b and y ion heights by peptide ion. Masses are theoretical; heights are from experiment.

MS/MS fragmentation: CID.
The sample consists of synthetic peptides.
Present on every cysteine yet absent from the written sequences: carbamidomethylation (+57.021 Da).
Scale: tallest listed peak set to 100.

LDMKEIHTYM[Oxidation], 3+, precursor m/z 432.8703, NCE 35
166.053/13 y(1)
229.118/17 b(2)
244.631/1 b(4)++
284.115/1 y(4)++
309.152/12 b(5)++
329.117/2 y(2)
340.657/5 y(5)++
360.159/2 b(3)
365.694/1 b(6)++
430.164/1 y(3)
469.226/5 y(7)++
484.747/11 b(8)++
488.254/1 b(4)
534.746/88 y(8)++
566.279/68 b(9)++
567.223/15 y(4)
592.260/100 y(9)++
617.296/7 b(5)
680.307/1 y(5)
730.380/1 b(6)
809.350/1 y(6)
867.439/1 b(7)
937.445/1 y(7)
968.487/1 b(8)

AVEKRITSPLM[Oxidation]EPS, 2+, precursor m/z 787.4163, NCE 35
300.155/1 b(3)
332.145/2 y(3)
428.250/2 b(4)
443.261/3 b(8)++
479.181/3 y(4)
491.788/1 b(9)++
548.330/2 b(10)++
584.352/12 b(5)
592.265/6 y(5)
621.847/11 b(11)++
637.842/24 y(11)++
686.369/100 b(12)++
689.317/41 y(6)
697.436/12 b(6)
702.364/9 y(12)++
734.895/50 b(13)++
751.898/7 y(13)++
776.349/11 y(7)
798.483/15 b(7)
877.397/2 y(8)
885.515/22 b(8)
982.568/1 b(9)
990.481/4 y(9)
1095.652/12 b(10)
1146.582/5 y(10)
1242.688/10 b(11)
1274.677/2 y(11)
1371.730/18 b(12)
1403.720/1 y(12)

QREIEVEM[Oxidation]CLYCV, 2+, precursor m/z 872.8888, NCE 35
278.117/31 y(2)
285.167/7 b(2)
378.206/3 b(6)++
414.210/17 b(3)
441.180/39 y(3)
442.727/2 b(7)++
516.245/6 b(8)++
527.294/26 b(4)
554.264/30 y(4)
596.260/22 b(9)++
652.802/23 b(10)++
656.336/30 b(5)
714.295/29 y(5)
734.334/39 b(11)++
755.405/88 b(6)
814.349/100 b(12)++
861.330/28 y(6)
884.447/29 b(7)
990.373/36 y(7)
1031.483/23 b(8)
1089.441/20 y(8)
1191.513/26 b(9)
1218.484/17 y(9)
1304.597/75 b(10)
1331.568/5 y(10)
1460.611/4 y(11)
1467.661/91 b(11)

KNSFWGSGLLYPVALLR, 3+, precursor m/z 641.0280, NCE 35
201.147/1 y(3)++
239.126/1 b(4)++
243.145/1 b(2)
286.200/1 y(5)++
288.203/2 y(2)
330.177/1 b(3)
332.166/1 b(5)++
334.726/33 y(6)++
401.287/3 y(3)
404.193/1 b(7)++
416.258/28 y(7)++
432.704/1 b(8)++
472.324/11 y(4)
472.800/11 y(8)++
477.246/4 b(4)
489.246/5 b(9)++
529.342/1 y(9)++
545.788/36 b(10)++
557.853/1 y(10)++
571.393/7 y(5)
601.369/1 y(11)++
627.319/40 b(11)++
629.880/4 y(12)++
663.325/3 b(5)
668.445/100 y(6)
720.346/1 b(6)
722.919/3 y(13)++
725.380/3 b(13)++
760.898/3 b(14)++
796.453/1 y(14)++
807.378/1 b(7)
831.509/42 y(7)
839.969/1 y(15)++
864.400/2 b(8)
873.983/2 b(16)++
896.991/1 y(16)++
944.593/10 y(8)
977.484/8 b(9)
1057.677/1 y(9)
1090.568/11 b(10)
1114.698/1 y(10)
1201.730/1 y(11)
1253.631/9 b(11)
1633.874/1 b(15)

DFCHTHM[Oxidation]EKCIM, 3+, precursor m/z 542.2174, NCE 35
263.103/9 b(2)
263.142/9 y(2)
276.138/1 y(4)++
331.124/1 b(5)++
399.653/11 b(6)++
414.177/5 y(6)++
423.133/9 b(3)
423.173/9 y(3)
473.171/9 b(7)++
482.706/8 y(7)++
533.230/30 y(8)++
537.692/1 b(8)++
551.268/3 y(4)
560.192/7 b(4)
601.740/20 b(9)++
601.759/20 y(9)++
661.240/12 b(5)
680.311/10 y(5)
681.755/100 b(10)++
681.775/100 y(10)++
738.297/89 b(11)++
755.309/3 y(11)++
798.299/5 b(6)
827.346/7 y(6)
945.334/1 b(7)
964.405/1 y(7)
1065.453/1 y(8)
1074.377/2 b(8)
1202.472/1 b(9)
1202.511/1 y(9)

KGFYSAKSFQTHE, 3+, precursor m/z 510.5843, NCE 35
148.060/2 y(1)
167.100/1 b(3)++
186.124/1 b(2)
257.616/1 y(4)++
285.119/8 y(2)
292.147/1 b(5)++
331.151/1 y(5)++
333.192/1 b(3)
374.667/5 y(6)++
386.167/8 y(3)
391.713/1 b(7)++
435.229/4 b(8)++
438.714/5 y(7)++
474.233/3 y(8)++
496.255/10 b(4)
514.226/4 y(4)
517.749/4 y(9)++
583.287/3 b(5)
599.280/10 y(10)++
623.317/3 b(11)++
654.325/15 b(6)
661.294/15 y(5)
672.815/13 y(11)++
701.325/100 y(12)++
748.326/34 y(6)
782.420/11 b(7)
869.452/1 b(8)
876.421/4 y(7)
947.458/2 y(8)
1016.520/1 b(9)
1034.490/2 y(9)
1144.579/1 b(10)
1197.553/1 y(10)
1245.626/1 b(11)

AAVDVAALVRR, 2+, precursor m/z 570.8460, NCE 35
175.119/8 y(1)
242.150/3 b(3)
307.708/2 y(5)++
331.220/2 y(2)
343.227/4 y(6)++
357.177/12 b(4)
392.761/100 y(7)++
430.288/4 y(3)
450.275/8 y(8)++
456.245/4 b(5)
499.809/7 y(9)++
527.282/6 b(6)
535.327/4 y(10)++
543.373/5 y(4)
598.320/6 b(7)
614.410/6 y(5)
685.447/8 y(6)
711.404/3 b(8)
784.515/2 y(7)
810.472/1 b(9)
899.542/2 y(8)
966.573/24 b(10)
998.611/1 y(9)

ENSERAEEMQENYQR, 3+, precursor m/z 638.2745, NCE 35
244.093/4 b(2)
290.646/3 y(4)++
303.178/25 y(2)
308.638/1 b(5)++
331.125/1 b(3)
344.156/1 b(6)++
355.167/10 y(5)++
408.678/3 b(7)++
419.196/22 y(6)++
460.167/2 b(4)
466.241/35 y(3)
473.199/13 b(8)++
484.716/36 y(7)++
538.719/23 b(9)++
549.238/14 y(8)++
580.284/78 y(4)
602.749/33 b(10)++
613.759/9 y(9)++
616.269/14 b(5)
649.278/9 y(10)++
667.270/31 b(11)++
687.306/3 b(6)
709.326/100 y(5)
724.291/13 b(12)++
727.328/9 y(11)++
791.849/10 y(12)++
805.823/23 b(13)++
816.348/8 b(7)
835.365/41 y(13)++
837.385/56 y(6)
869.852/27 b(14)++
892.387/4 y(14)++
945.391/13 b(8)
968.425/10 y(7)
1076.431/8 b(9)
1097.468/5 y(8)
1204.490/2 b(10)
1226.511/1 y(9)
1297.548/1 y(10)
1333.532/1 b(11)